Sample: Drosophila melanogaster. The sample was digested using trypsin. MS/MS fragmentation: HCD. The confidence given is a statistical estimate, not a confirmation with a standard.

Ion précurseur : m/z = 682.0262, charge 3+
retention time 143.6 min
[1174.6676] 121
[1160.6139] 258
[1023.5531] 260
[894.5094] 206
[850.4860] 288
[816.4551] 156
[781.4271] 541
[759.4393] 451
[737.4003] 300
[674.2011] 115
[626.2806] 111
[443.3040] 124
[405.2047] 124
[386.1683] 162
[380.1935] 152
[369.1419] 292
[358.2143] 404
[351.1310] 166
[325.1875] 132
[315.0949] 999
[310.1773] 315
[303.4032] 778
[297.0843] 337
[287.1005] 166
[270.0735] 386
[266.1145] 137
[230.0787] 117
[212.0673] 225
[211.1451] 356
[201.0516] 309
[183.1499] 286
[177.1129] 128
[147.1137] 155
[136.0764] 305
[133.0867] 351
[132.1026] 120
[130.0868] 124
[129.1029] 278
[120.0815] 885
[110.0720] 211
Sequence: (+27.99)-GDNVPIFLHEIPNLFYK (toss-up)
Assigned peaks: 110.0720 is imm(H); 120.0815 is imm(F); 129.1029 is y1-H2O; 130.0868 is y1-NH3; 136.0764 is imm(Y); 147.1137 is y1; 183.1499 is int PI-CO; 201.0516 is b2; 211.1451 is int PI; 230.0787 is int DN; 287.1005 is a3; 297.0843 is b3-H2O; 310.1773 is y2; 315.0949 is b3; 325.1875 is int IPN; 358.2143 is int PIF; 380.1935 is int LHE; 737.4003 is int PIFLHE; 781.4271 is y6; 894.5094 is y7; 1023.5531 is y8; 1160.6139 is y9